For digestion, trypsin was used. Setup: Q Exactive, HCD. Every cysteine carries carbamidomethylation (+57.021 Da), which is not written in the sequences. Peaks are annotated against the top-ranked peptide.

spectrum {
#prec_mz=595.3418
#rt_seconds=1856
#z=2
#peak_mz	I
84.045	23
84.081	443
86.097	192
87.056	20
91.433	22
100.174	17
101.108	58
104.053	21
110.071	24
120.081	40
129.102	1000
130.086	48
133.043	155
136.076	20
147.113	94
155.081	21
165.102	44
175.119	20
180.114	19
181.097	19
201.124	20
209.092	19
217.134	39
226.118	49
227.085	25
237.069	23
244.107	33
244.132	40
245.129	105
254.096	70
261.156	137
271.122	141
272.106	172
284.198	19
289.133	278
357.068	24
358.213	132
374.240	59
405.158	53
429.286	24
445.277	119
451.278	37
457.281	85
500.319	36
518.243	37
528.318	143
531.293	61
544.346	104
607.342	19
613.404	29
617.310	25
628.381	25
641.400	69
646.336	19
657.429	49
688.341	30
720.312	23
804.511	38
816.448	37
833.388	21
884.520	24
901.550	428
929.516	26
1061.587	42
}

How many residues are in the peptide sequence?
10 amino acid residues.

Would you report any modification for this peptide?
No modifications to list.

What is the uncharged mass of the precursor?
Neutral mass = 2 × (m/z − 1.00728) = 1188.669 Da.

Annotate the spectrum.
84.08 is immonium K-NH3 | 86.10 is immonium L/I | 87.06 is immonium N | 101.11 is a1 | 120.08 is immonium F | 129.10 is y1-H2O | 130.09 is y1-NH3 | 133.04 is immonium C(cam) | 147.11 is y1 | 217.13 is internal PF-CO | 244.13 is y2-NH3 | 245.13 is internal PF | 261.16 is y2 | 271.12 is b2-H2O | 272.11 is b2-NH3 | 284.20 is internal IVA | 289.13 is b2 | 358.21 is internal PFI | 374.24 is y3 | 405.16 is internal CPF | 445.28 is y4 | 451.28 is y8(2+) | 457.28 is internal PFIV | 518.24 is internal CPFI | 528.32 is internal PFIVA | 531.29 is y9(2+) | 544.35 is y5 | 641.40 is internal PFIVAL | 646.34 is b5 | 657.43 is y6 | 816.45 is b7 | 884.52 is y8-NH3 | 901.55 is y8 | 1061.59 is y9

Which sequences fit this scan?
KCPFIVALNK
Match probability: 99%

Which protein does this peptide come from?
Eukaryotic translation initiation factor 5B (Eif5b, Q05D44), residues 744 to 753.

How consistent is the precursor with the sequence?
The calculated value is m/z 595.3417, and the resulting error is +0.1 ppm.